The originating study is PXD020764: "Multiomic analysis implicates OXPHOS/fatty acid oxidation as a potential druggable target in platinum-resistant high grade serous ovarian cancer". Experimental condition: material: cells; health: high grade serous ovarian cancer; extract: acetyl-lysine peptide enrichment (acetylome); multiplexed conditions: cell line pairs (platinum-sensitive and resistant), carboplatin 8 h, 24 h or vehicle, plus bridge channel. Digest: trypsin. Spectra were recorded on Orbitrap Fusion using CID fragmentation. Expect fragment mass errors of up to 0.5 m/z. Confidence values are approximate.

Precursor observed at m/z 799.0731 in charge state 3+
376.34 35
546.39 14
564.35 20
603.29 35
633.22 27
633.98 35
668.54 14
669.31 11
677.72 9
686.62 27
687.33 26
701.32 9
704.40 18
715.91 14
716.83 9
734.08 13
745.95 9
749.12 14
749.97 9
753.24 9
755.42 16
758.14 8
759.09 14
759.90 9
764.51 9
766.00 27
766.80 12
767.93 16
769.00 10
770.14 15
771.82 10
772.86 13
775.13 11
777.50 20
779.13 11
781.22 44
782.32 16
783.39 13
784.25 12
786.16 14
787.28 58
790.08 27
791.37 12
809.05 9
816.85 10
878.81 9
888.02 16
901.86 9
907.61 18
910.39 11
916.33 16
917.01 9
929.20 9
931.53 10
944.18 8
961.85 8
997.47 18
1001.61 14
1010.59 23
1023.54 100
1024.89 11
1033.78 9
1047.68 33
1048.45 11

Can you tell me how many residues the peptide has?
Peptide length = 17 residues.

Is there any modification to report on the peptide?
The answer is yes: a TMT 6/10/11-plex tag on the N-terminus, acetylation on K16 and a TMT 6/10/11-plex tag on K17.

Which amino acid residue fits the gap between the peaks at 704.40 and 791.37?
It works out to 86.97, which fits serine (S) (residue mass 87.03).

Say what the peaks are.
mz,ion
376.34,y1 +K[TMT6plex]
546.39,y2 +K[Acetyl]
603.29,y3 +G
704.40,y4 +T
791.37,y5 +S
910.39,b6
1023.54,b7 +I
715.91,b10++ +PFY
1010.59,b16++

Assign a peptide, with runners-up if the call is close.
[TMT6plex]-SYGEEDIPFYSSSTGK[Acetyl]K[TMT6plex]
Match probability: 99%
Next best: none found

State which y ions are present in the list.
y1, y2, y3, y4 and y5.

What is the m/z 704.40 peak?
Ion y4 is the peak at m/z 704.40: the last 4 residues (TGKK), charge 1+.